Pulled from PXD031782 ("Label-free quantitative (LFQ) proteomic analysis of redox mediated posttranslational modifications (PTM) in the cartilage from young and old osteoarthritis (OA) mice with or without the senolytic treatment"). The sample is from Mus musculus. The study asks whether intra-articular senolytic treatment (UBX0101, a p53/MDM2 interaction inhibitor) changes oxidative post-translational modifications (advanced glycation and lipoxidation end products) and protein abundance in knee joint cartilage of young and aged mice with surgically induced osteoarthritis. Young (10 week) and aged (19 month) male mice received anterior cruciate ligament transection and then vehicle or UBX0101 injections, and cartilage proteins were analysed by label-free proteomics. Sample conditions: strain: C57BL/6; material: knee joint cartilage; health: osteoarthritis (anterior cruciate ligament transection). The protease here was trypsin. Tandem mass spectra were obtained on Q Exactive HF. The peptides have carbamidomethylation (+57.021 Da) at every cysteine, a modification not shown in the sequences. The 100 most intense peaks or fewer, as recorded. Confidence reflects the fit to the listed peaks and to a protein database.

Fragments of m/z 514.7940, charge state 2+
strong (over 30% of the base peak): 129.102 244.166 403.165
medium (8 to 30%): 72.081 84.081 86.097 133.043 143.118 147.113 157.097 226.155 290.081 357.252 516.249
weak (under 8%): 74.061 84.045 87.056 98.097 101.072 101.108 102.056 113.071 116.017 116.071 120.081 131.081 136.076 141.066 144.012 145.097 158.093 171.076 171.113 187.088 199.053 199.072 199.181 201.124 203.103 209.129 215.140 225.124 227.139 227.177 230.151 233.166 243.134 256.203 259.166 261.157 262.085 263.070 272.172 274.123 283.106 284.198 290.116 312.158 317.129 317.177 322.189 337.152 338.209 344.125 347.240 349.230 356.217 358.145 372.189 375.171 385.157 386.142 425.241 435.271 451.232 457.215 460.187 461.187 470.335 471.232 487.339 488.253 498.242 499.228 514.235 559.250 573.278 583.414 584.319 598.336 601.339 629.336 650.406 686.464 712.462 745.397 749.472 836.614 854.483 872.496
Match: GVCELLIPK - 99%
Formula: C46H81N11O13S | Calculated mass: 1027.5736 Da | Error: -0.2 ppm | Explained intensity: 77% | Order not shown by the fragments: G1-V2
Interpreted peaks:
147.113 → y1
244.166 → y2
357.252 → y3
470.335 → y4
583.414 → y5
712.462 → y6
872.496 → y7
157.097 → b2
317.129 → b3
559.250 → b5
226.155 → y2-H2O
227.139 → y2-NH3
854.483 → y7-H2O
129.102 → a2
199.181 → internal LL-CO
215.140 → internal EL-CO
225.124 → internal EL-H2O
227.177 → internal LL
243.134 → internal EL
262.085 → internal CE-CO
290.081 → internal CE
338.209 → internal ELL-H2O
356.217 → internal ELL
385.157 → internal CEL-H2O
403.165 → internal CEL
516.249 → internal CELL
72.081 → imm V
84.045 → imm E-H2O
84.081 → imm K-NH3
86.097 → imm L/I
101.108 → imm K
102.056 → imm E
133.043 → imm C(cam)